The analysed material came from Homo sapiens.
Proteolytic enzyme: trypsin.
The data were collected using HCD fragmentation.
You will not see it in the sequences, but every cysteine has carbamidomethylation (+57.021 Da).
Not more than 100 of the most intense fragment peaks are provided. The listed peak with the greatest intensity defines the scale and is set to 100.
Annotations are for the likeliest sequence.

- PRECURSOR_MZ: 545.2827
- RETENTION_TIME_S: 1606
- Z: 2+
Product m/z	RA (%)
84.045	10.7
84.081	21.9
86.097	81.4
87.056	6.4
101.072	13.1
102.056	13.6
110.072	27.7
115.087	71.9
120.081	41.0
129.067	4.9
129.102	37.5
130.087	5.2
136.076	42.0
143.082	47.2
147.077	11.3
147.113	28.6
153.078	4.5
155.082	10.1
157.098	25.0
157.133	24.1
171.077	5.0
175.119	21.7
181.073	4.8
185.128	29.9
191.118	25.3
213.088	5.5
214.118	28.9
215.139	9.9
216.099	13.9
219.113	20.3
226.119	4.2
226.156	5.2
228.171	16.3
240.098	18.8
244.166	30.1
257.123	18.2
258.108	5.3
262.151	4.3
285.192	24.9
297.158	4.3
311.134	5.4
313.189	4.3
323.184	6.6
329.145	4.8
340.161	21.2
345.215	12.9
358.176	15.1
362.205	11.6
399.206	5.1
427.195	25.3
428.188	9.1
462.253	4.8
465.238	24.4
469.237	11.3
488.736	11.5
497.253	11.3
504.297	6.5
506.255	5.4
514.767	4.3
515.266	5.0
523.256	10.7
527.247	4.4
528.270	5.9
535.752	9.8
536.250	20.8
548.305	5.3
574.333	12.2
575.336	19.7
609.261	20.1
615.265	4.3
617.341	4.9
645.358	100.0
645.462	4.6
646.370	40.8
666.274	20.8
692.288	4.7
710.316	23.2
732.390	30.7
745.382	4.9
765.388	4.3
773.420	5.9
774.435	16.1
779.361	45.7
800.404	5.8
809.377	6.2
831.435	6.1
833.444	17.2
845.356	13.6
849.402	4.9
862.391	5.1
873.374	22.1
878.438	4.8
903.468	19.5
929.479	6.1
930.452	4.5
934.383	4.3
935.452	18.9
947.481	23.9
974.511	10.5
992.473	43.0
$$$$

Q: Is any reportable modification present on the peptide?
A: Yes. Modification(s): carbamylation on the N-terminus.

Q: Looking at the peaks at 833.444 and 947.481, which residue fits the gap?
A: Gap 114.037: asparagine (N), residue mass 114.043.

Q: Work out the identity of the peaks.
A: y1 +K (147.113), y3 +NT (362.205), y5 +SV (548.305), y6 +P (645.358), y6++ (323.184), y7 +S (732.390), y8 +T (833.444), y9 +N (947.481), b1 +[Carbamyl]-V (143.082), b2 +N (257.123), b3 +T (358.176), y1-H2O (129.102), y1-NH3 (130.087), y9-H2O (929.479), y9-NH3 (930.452), y9-H2O++ (465.238), b2-NH3 (240.098), b3-H2O (340.161), b4-H2O (427.195), a1 (115.087), imm K-NH3 (84.081), imm N (87.056)

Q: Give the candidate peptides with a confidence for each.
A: [Carbamyl]-VNTSPSVNTK
Match confidence: confident
Lower-ranked matches: none in contention

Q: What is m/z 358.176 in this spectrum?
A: The ion observed at m/z 358.176 is b3. It represents the first 3 residues (VNT), charge 1+.

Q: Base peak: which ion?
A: At m/z 645.358 the ion is y6, which denotes the last 6 residues (PSVNTK), charge 1+.

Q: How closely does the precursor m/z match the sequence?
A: A theoretical m/z of 545.2804 puts the error at +4.3 ppm.